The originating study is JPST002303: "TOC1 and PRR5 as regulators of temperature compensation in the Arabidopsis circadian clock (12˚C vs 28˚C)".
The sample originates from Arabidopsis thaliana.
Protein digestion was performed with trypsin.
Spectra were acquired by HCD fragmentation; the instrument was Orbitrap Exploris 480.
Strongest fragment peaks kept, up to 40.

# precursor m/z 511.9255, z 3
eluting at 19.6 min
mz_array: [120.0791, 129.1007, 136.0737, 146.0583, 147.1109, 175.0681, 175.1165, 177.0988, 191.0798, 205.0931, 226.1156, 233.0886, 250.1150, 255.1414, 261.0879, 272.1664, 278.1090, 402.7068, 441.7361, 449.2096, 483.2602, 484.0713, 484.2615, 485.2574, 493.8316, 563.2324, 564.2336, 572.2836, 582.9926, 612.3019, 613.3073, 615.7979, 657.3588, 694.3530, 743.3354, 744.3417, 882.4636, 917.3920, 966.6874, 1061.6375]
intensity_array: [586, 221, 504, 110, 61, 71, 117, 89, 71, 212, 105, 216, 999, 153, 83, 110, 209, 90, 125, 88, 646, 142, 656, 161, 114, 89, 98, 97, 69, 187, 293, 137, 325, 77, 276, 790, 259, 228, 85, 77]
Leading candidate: FGVSSSSPQPQKER, 99%
PTMs: none; Calculated mass: 1532.7583 Da; Mass error: -2.4 ppm; Share of listed intensity explained: 23%; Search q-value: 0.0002
Assigned peaks: 120.0791 Imm-F, 175.1165 y1, 177.0988 a2, 205.0931 b2, 441.7361 y7^2, 485.2574 y8^2, 572.2836 y10^2, 615.7979 b12^2, 657.3588 y5, 882.4636 y7